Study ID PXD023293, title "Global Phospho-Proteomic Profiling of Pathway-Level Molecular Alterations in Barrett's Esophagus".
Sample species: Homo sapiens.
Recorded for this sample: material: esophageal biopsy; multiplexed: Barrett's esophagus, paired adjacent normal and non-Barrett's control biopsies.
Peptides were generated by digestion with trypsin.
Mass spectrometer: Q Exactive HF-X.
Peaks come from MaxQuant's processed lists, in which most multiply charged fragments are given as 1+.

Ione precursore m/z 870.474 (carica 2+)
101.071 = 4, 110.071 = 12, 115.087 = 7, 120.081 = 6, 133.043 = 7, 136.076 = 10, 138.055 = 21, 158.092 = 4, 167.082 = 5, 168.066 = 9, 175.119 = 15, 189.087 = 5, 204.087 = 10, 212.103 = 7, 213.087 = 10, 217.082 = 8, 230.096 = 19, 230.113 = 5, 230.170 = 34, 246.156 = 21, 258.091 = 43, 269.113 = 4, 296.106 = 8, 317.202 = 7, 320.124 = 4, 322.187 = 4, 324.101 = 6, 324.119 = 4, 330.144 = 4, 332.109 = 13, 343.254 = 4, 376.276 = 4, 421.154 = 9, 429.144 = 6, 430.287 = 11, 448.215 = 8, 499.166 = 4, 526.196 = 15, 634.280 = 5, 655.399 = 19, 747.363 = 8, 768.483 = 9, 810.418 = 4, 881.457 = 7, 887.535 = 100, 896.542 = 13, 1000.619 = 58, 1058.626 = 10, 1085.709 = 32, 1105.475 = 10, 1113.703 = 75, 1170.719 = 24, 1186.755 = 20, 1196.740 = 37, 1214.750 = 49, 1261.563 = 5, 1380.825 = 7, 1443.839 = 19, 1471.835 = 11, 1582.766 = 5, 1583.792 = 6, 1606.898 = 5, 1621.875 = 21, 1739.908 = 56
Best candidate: [+229.1629]-GQK[+229.1629]DLLTPC[+57.0215]YS
Estimated probability: 0.99
PTMs: a TMT 6/10/11-plex tag on the N-terminus, a TMT 6/10/11-plex tag on K3 and carbamidomethylation on C9
Elemental formula: C71[13C]8H128N16[15N]2O23S
Calculated mass: 1738.9330 Da
Matched intensity: 49%
Cleavages seen: 6 of 10
From protein: Beta-hexosaminidase subunit beta (HEXB, P07686)
Residues: 301-311
Measured neutral mass: 1738.933 Da
Specificity: one end was not made by the enzyme
Ions assigned:
101.071 = 4 (Q immonium), 110.071 = 12 (unassigned), 115.087 = 7 (unassigned), 120.081 = 6 (unassigned), 133.043 = 7 (C(cam) immonium), 136.076 = 10 (Y immonium), 138.055 = 21 (unassigned), 158.092 = 4 (unassigned), 167.082 = 5 (unassigned), 168.066 = 9 (unassigned), 175.119 = 15 (unassigned), 189.087 = 5 (unassigned), 204.087 = 10 (unassigned), 212.103 = 7 (unassigned), 213.087 = 10 (unassigned), 217.082 = 8 (unassigned), 230.096 = 19 (unassigned), 230.113 = 5 (unassigned), 230.170 = 34 (cleaved tag), 246.156 = 21 (unassigned), 258.091 = 43 (unassigned), 269.113 = 4 (y2), 296.106 = 8 (unassigned), 317.202 = 7 (unassigned), 320.124 = 4 (unassigned), 322.187 = 4 (unassigned), 324.101 = 6 (unassigned), 324.119 = 4 (unassigned), 330.144 = 4 (unassigned), 332.109 = 13 (unassigned), 343.254 = 4 (unassigned), 376.276 = 4 (unassigned), 421.154 = 9 (int. PC[+57.0215]Y), 429.144 = 6 (y3), 430.287 = 11 (unassigned), 448.215 = 8 (unassigned), 499.166 = 4 (unassigned), 526.196 = 15 (y4), 634.280 = 5 (unassigned), 655.399 = 19 (unassigned), 747.363 = 8 (unassigned), 768.483 = 9 (unassigned), 810.418 = 4 (unassigned), 881.457 = 7 (unassigned), 887.535 = 100 (b4), 896.542 = 13 (unassigned), 1000.619 = 58 (b5), 1058.626 = 10 (unassigned), 1085.709 = 32 (a6), 1105.475 = 10 (unassigned), 1113.703 = 75 (b6), 1170.719 = 24 (unassigned), 1186.755 = 20 (a7), 1196.740 = 37 (b7-H2O), 1214.750 = 49 (b7), 1261.563 = 5 (unassigned), 1380.825 = 7 (unassigned), 1443.839 = 19 (a9), 1471.835 = 11 (b9), 1582.766 = 5 (unassigned), 1583.792 = 6 (unassigned), 1606.898 = 5 (unassigned), 1621.875 = 21 (unassigned), 1739.908 = 56 (unassigned)